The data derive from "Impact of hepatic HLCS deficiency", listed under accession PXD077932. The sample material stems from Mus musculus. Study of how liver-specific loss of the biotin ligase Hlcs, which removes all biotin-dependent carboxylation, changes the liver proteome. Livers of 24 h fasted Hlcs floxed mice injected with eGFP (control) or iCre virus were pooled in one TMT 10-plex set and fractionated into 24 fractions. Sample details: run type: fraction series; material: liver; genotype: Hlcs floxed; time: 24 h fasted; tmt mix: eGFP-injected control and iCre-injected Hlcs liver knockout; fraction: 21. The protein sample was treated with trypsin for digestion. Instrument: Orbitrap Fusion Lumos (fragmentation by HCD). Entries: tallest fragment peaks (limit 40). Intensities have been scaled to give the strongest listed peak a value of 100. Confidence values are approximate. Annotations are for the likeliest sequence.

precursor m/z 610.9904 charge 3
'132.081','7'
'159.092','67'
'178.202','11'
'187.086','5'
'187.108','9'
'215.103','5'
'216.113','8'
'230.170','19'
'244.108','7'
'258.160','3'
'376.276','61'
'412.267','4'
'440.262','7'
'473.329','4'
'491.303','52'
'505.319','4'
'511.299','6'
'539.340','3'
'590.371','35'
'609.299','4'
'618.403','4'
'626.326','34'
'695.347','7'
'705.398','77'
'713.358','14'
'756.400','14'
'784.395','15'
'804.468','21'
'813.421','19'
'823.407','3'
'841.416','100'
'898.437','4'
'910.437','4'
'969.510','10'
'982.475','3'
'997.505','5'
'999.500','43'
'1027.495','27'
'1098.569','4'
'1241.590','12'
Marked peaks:
376.276	y(1) +K(+229.16)
491.303	y(2) +D
590.371	y(3) +V
705.398	y(4) +D
804.468	y(5) +V
440.262	b(4)
511.299	b(5) +A
626.326	b(6) +D
713.358	b(7) +S
784.395	b(8) +A
841.416	b(9) +G
1027.495	b(10) +W
1241.590	b(12) +VD
609.299	b(6)-NH3
695.347	b(7)-H2O
823.407	b(9)-H2O
412.267	a(4)
756.400	a(8)
813.421	a(9)
999.500	a(10)
187.108	internal VD-CO
215.103	internal VD
216.113	internal GW-CO
244.108	internal GW
159.092	immonium W
230.170	cleaved tag
Call: RSPVADSAGWVDVDK(+229.16)
Confidence: high
Other candidates: -
PTMs: a TMT 6/10/11-plex tag on K15 | Calculated mass: 1829.9475 Da | Error: +1.0 ppm | Explained intensity: 90% | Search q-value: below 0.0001 | Protein match: Sulfide:quinone oxidoreductase, mitochondrial (Sqor, Q9R112)